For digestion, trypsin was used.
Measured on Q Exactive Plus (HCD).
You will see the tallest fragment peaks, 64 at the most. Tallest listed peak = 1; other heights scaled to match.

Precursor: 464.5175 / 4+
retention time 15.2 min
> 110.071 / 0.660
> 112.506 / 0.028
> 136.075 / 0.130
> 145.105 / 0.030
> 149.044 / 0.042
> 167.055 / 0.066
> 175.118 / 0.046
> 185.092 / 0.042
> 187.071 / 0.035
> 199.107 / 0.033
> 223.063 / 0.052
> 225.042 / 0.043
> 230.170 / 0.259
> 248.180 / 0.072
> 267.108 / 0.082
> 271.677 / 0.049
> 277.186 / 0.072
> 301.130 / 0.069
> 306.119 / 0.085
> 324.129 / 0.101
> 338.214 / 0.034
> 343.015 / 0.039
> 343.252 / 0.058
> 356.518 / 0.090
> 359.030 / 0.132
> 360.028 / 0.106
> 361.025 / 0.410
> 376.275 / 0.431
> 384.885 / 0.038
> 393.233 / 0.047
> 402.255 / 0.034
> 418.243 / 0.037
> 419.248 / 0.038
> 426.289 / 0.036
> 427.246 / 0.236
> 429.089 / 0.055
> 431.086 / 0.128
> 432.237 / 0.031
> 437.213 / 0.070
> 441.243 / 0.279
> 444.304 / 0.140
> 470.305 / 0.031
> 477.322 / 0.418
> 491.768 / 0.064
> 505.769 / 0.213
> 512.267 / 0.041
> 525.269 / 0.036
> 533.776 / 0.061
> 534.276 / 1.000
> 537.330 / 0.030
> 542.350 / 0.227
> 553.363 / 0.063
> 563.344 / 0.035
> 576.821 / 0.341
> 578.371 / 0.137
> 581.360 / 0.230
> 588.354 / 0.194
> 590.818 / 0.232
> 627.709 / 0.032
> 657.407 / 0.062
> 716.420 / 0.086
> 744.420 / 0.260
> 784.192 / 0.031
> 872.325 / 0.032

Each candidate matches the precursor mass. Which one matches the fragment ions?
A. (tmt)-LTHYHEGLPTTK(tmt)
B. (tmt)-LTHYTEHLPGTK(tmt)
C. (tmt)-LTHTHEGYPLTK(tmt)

A: (tmt)-LTHYHEGLPTTK(tmt).

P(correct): 0.99
Fragment ions:
mz,ion
376.275,y1
477.322,y2
578.371,y3
338.214,y4(2+)
343.252,b1
444.304,b2
581.360,b3
744.420,b4
441.243,b5(2+)
505.769,b6(2+)
534.276,b7(2+)
356.518,b7(3+)
590.818,b8(2+)
657.407,y4-H2O
426.289,b2-H2O
563.344,b3-H2O
432.237,b5-H2O(2+)
525.269,b7-H2O(2+)
553.363,a3
187.071,int(EG)
199.107,int(PT)
267.108,int(HE)
301.130,int(HY)
306.119,int(HEG-H2O)
324.129,int(HEG)
437.213,int(HEGL)
110.071,imm. H
136.075,imm. Y
230.170,intact tag